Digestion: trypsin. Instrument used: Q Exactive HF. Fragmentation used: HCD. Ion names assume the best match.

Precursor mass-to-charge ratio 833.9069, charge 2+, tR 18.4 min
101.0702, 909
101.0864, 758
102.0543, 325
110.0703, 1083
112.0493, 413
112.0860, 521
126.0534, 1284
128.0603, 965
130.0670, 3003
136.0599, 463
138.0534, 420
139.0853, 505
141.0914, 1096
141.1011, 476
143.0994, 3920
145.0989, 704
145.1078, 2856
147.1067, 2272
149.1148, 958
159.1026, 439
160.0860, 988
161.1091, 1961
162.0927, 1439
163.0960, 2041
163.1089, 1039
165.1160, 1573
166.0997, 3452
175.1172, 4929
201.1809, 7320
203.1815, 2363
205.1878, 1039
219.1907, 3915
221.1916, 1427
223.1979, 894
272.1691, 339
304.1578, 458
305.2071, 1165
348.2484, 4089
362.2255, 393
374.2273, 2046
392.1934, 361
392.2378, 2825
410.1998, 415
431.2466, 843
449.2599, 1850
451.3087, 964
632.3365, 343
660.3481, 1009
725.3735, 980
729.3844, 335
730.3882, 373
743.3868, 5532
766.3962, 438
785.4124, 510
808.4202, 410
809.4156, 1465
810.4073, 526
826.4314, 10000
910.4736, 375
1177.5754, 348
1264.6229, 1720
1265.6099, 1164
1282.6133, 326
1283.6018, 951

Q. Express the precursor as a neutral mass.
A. Multiplying (m/z − 1.00728) by 2 gives a neutral mass of 1665.799 Da.

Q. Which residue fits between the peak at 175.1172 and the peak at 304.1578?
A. Gap: 129.0406 | Match: glutamate (E) | Residue mass: 129.0426

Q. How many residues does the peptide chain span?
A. 12 amino acid residues.

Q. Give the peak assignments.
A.
- 175.1172: y1+ +R
- 304.1578: y2+ +E
- 632.3365: y5+ +SQI
- 729.3844: y6+ +P
- 826.4314: y7+ +P
- 392.2378: b1+ +[+304.2054]-S
- 449.2599: b2+ +G
- 660.3481: b4+ +PN
- 808.4202: y7-H2O+
- 809.4156: y7-NH3+
- 1177.5754: y11-H3PO4+
- 431.2466: b2-H2O+
- 743.3868: b5-H3PO4+
- 410.1998: internal PPSQ
- 101.0702: imm. Q
- 102.0543: imm. E
- 112.0860: imm. R-NH3
- 305.2071: intact tag

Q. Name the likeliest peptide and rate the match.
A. [+304.2054]-SGPNT[+79.9663]PPSQIER, 0.99